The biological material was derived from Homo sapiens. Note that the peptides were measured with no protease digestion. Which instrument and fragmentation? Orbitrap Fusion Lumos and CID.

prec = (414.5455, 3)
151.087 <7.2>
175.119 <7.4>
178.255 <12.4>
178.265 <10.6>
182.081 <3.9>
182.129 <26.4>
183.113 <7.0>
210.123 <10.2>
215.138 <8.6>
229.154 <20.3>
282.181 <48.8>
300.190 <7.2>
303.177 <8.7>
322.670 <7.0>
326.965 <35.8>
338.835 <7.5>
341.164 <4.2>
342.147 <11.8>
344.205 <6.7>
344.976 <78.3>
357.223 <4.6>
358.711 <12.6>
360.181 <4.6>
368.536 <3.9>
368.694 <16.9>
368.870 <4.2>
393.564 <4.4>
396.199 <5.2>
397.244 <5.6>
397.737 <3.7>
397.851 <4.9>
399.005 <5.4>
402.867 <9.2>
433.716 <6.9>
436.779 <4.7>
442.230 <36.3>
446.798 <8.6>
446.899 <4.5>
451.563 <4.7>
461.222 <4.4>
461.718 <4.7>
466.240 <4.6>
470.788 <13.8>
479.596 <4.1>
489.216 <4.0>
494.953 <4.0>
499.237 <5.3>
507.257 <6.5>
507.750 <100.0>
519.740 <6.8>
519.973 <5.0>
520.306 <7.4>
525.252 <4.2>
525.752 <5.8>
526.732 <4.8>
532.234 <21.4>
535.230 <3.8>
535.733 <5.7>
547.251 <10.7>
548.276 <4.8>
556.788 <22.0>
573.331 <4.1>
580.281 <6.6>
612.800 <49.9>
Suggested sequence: QVMFRNYQR
ID confidence: confident
Elemental formula: C54H84N18O14S
Precursor mass error: +0.9 ppm
Intensity explained: 32%
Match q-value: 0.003
Protein: Chromodomain-helicase-DNA-binding protein 4 (CHD4, Q14839)
Protein positions: 568-576
Taxon: Homo sapiens
Neutral mass: 1240.615 Da
Assignments: {"175.119": "y1", "303.177": "y2", "466.240": "y3", "580.281": "y4", "368.694": "y5^2+", "442.230": "y6^2+", "507.750": "y7^2+", "338.835": "y7^3+", "360.181": "y5-NH3^2+", "433.716": "y6-NH3^2+", "499.237": "y7-NH3^2+", "210.123": "b2-H2O", "341.164": "b3-H2O", "342.147": "b3-NH3", "489.216": "b4-NH3", "322.670": "b5-H2O^2+", "461.222": "b7-H2O^2+", "461.718": "b7-NH3^2+", "525.252": "b8-H2O^2+"}